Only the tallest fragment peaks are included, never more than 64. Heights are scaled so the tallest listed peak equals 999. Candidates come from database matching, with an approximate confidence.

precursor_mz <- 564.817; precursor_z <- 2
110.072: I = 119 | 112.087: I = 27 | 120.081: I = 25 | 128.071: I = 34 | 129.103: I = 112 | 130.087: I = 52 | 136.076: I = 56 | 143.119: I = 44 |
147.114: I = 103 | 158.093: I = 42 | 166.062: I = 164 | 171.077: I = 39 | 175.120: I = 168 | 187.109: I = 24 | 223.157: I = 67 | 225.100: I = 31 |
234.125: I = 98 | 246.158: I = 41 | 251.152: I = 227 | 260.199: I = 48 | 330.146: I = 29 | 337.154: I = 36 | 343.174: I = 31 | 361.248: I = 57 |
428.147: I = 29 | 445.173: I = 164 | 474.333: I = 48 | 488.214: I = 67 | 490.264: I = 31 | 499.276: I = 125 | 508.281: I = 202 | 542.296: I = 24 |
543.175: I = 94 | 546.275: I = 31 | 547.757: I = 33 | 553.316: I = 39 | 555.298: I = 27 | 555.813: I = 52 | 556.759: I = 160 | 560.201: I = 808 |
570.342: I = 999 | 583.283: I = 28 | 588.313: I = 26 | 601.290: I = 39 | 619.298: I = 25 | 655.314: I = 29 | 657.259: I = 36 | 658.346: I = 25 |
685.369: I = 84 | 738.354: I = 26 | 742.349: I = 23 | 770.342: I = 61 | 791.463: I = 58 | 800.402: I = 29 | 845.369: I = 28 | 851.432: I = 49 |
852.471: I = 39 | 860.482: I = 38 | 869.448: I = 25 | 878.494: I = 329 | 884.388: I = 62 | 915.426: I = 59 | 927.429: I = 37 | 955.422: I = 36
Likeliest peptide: IHSTTDLTLK
How sure: near certain, 99%
Alternatives: none close
Modified residues: none; Elemental formula: C49H85N13O17; Intensity explained: 30%; Bond coverage: 7 of 9; Precursor neutral mass: 1127.619 Da; Order not shown by the fragments: T4-D6
Identified fragments: 110.072 -> imm H; 129.103 -> y1-H2O; 130.087 -> y1-NH3; 147.114 -> y1; 223.157 -> a2; 251.152 -> b2; 260.199 -> y2; 361.248 -> y3; 474.333 -> y4; 499.276 -> y9-H2O++; 508.281 -> y9++; 555.813 -> prec-H2O++; 655.314 -> b6; 791.463 -> y7; 851.432 -> b8-H2O; 860.482 -> y8-H2O; 869.448 -> b8; 878.494 -> y8

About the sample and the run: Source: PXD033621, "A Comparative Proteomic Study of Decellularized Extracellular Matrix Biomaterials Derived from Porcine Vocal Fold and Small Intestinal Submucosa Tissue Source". The biological material was derived from Sus scrofa. Recorded for this sample: material: small intestinal submucosa; treatment: decellularized (commercial). Cleaved with trypsin. Mass spectrometer: Orbitrap Fusion.